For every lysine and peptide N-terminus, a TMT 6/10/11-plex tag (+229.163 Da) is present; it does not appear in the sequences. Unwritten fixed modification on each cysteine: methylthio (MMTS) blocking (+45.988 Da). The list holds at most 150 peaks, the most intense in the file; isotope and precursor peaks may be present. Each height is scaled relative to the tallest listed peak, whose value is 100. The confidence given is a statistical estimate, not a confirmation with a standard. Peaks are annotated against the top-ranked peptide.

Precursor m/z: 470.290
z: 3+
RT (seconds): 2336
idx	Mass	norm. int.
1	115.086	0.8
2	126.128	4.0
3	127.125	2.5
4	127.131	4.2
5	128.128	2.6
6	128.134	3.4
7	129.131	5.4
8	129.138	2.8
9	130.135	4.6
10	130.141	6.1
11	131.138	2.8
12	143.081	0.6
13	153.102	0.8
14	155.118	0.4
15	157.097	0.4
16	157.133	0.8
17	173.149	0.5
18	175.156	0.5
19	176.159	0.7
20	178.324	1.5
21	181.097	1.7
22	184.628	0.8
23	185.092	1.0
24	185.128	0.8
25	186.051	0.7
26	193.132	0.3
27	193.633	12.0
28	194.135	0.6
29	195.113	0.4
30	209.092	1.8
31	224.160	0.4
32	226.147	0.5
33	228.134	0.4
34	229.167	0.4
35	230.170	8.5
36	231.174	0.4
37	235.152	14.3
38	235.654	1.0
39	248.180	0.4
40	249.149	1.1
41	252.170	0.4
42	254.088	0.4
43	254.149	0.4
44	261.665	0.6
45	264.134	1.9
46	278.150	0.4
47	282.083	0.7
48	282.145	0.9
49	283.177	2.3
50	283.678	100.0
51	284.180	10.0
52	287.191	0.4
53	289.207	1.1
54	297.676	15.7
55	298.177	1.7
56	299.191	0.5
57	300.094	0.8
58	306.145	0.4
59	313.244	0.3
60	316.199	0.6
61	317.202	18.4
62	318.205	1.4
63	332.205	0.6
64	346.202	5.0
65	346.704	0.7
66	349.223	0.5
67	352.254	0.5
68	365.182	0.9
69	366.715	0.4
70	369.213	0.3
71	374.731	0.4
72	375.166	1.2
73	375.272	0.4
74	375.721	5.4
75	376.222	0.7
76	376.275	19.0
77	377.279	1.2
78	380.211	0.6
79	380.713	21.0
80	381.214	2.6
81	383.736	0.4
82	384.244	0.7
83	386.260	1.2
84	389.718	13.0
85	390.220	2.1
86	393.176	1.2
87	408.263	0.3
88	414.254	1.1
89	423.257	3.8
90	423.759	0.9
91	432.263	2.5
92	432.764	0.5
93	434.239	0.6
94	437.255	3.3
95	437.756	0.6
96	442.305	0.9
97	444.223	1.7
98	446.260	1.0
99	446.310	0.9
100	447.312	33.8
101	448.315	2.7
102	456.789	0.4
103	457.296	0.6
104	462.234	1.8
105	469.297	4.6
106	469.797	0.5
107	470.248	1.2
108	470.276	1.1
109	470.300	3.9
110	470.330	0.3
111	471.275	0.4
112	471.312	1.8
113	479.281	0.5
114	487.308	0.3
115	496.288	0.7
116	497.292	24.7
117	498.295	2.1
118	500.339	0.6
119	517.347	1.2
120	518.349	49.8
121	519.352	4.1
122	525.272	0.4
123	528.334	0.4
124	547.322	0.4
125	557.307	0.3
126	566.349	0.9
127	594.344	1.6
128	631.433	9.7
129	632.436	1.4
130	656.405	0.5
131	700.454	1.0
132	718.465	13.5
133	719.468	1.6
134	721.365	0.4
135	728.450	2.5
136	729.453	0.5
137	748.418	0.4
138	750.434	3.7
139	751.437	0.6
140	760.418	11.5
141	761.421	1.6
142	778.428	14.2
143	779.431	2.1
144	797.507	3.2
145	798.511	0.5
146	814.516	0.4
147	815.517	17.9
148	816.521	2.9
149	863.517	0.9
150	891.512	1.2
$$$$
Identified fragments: 376.275 [y1 +K]; 447.312 [y2 +A]; 224.160 [y2^2]; 518.349 [y3 +A]; 631.433 [y4 +I]; 718.465 [y5 +S]; 815.517 [y6 +P]; 408.263 [y6^2]; 456.789 [y7^2 +P]; 317.202 [b1 +S]; 414.254 [b2 +P]; 497.292 [b3 +T[Dehydrated]]; 594.344 [b4 +P]; 778.428 [b6 +PS]; 891.512 [b7 +I]; 500.339 [y3-18]; 700.454 [y5-18]; 797.507 [y6-18]; 479.281 [b3-18]; 760.418 [b6-18]; 289.207 [a1]; 386.260 [a2]; 566.349 [a4]; 750.434 [a6]; 863.517 [a7]; 115.086 [int AA-28]; 143.081 [int AA]; 153.102 [int PT[Dehydrated]-28]; 157.097 [int PS-28]; 157.133 [int IA-28]; 181.097 [int PT[Dehydrated]]; 185.092 [int PS]; 185.128 [int IA]; 195.113 [int PP]; 264.134 [int PPS-18]; 278.150 [int PT[Dehydrated]P]; 282.145 [int PPS]; 298.177 [int PSI]; 365.182 [int T[Dehydrated]PPS]; 369.213 [int PSIA]; 462.234 [int PT[Dehydrated]PPS]; 230.170 [whole tag]; 126.128 [reporter ion]; 127.125 [reporter ion]; 127.131 [reporter ion]; 128.128 [reporter ion]; 128.134 [reporter ion]; 129.131 [reporter ion]; 129.138 [reporter ion]; 130.135 [reporter ion]; 130.141 [reporter ion]; 131.138 [reporter ion]; 231.174 [whole tag 13C]; 318.205 [b1 13C]; 377.279 [y1 13C]; 448.315 [y2 13C]; 498.295 [b3 13C]; 519.352 [y3 13C]; 632.436 [y4 13C]; 719.468 [y5 13C]; 751.437 [a6 13C]; 761.421 [b6-18 13C]; 779.431 [b6 13C]; 798.511 [y6-18 13C]; 816.521 [y6 13C]
What it could be:
  SPT[Dehydrated]PPSIAAK [90%]
Modifications: dehydration on T3; Intensity explained: 54%; Backbone bonds with an ion: 9 of 9; Protein match: Titin (Ttn, A2ASS6); Organism: Mus musculus; Precursor neutral mass: 1407.848 Da; Order not shown by the fragments: none

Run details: The sample was sourced from Mus musculus. Recorded for this sample: strain: C57BL/6J; material: quadriceps muscle; extract: TiO2 phosphopeptide enrichment (acetyl-lysine flow-through); sex: female; mixed groups: young, aged, aged + Corylin, pooled reference. For digestion, trypsin was used. Note that the instrument was Orbitrap Fusion Lumos.